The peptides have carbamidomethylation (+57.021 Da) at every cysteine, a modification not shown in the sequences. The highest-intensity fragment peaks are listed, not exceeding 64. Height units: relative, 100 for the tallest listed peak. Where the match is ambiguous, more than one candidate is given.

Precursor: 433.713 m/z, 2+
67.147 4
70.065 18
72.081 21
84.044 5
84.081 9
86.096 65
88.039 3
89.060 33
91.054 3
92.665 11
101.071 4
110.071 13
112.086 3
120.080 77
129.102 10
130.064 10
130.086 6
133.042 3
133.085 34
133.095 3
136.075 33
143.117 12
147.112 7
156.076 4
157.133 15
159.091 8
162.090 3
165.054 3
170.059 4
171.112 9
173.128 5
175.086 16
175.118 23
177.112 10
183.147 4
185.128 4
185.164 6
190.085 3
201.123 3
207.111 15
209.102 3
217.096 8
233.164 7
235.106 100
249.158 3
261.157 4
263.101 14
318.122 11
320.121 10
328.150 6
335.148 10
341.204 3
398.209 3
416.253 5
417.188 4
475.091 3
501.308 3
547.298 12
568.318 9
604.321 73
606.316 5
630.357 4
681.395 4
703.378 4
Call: DFGLVCR (confidence 0.75)
Annotation:
- 175.118: y1+ +R
- 335.148: y2+ +C
- 547.298: y4+ +LV
- 604.321: y5+ +G
- 263.101: b2+ +DF
- 320.121: b3+ +G
- 318.122: y2-NH3+
- 417.188: y3-NH3+
- 88.039: a1+
- 235.106: a2+
- 143.117: int(GL-CO)
- 171.112: int(GL)
- 72.081: Imm-V
- 86.096: Imm-L/I
- 112.086: Imm-R-NH3
- 120.080: Imm-F
- 133.042: Imm-C(cam)

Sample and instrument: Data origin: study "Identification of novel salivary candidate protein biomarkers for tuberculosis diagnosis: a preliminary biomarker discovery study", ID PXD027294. This one is from Homo sapiens. Sample conditions: material: saliva. Proteins were digested with trypsin. Run on Q Exactive, fragmented with HCD.